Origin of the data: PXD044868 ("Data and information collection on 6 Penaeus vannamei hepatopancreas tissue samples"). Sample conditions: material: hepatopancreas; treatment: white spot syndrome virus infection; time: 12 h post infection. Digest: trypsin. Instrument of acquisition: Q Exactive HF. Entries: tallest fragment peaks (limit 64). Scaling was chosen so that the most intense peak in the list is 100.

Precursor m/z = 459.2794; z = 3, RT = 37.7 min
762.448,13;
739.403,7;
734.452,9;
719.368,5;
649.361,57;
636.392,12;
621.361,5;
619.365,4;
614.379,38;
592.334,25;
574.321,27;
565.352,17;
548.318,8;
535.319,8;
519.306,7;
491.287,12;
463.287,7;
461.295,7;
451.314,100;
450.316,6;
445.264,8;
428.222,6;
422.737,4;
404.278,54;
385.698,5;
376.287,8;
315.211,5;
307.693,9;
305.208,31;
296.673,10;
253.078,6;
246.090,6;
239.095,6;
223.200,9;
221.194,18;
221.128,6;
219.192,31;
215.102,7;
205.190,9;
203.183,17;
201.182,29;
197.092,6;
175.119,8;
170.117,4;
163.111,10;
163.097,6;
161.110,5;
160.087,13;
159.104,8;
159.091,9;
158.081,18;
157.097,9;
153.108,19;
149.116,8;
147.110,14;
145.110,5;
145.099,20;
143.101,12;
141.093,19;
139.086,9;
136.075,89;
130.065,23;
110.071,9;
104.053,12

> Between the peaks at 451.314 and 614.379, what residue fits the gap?
Measured gap 163.065 versus residue mass 163.063: a match to tyrosine (Y).

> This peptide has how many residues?
Its length is 7 residues.

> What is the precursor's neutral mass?
1374.816 Da = 3 × (m/z − 1.00728).

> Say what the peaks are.
104.053 [Imm-M], 136.075 [Imm-Y], 246.090 [internal MGG], 307.693 [y2^2], 376.287 [a1], 404.278 [b1], 451.314 [y1], 535.319 [b2], 592.334 [b3], 614.379 [y2], 649.361 [b4], 734.452 [a5], 762.448 [b5]

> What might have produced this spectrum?
[iTRAQ8plex]-VMGGLYK[iTRAQ8plex]
Confidence: 98%
Alternatives: none

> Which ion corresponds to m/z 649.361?
m/z 649.361 is b4: the first 4 residues (VMGG), charge 1+.

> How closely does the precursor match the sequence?
The calculated m/z comes out at 459.2791, for an error of +0.7 ppm.